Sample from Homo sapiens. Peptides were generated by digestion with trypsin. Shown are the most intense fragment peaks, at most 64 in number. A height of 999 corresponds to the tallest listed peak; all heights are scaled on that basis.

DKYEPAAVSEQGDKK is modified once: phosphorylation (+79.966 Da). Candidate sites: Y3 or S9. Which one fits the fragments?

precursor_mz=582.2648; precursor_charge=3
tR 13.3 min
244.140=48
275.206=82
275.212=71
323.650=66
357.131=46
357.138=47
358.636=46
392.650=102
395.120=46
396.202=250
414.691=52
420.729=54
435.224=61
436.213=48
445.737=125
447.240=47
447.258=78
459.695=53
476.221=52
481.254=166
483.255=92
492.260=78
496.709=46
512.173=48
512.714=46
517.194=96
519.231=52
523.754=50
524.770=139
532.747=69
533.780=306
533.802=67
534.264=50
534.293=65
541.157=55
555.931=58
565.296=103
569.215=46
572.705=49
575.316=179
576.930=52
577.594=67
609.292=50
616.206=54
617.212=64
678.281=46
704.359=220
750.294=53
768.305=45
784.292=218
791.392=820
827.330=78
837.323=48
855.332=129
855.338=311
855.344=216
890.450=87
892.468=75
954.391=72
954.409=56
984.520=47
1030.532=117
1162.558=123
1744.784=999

Y3 is the modified position, so the peptide reads DKY(ph)EPAAVSEQGDKK. Looking at y(7)++ at 396.202, b(6) at 784.292 and y(7) at 791.392, the match is with Y3, not with S9.

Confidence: 99%
What each peak is: y(2) (275.206); y(4) (447.258); y(5) (575.316); y(6) (704.359); y(7) (791.392); y(7)++ (396.202); y(8) (890.450); y(8)++ (445.737); y(9)++ (481.254); y(11)++ (565.296); b(4) (616.206); b(5)++ (357.131); b(6) (784.292); b(6)++ (392.650); b(7) (855.332); b(8) (954.391); b(12)++ (678.281); b(7)-H2O (837.323); b(9)-NH3++ (512.714); a(7) (827.330); p (1744.784)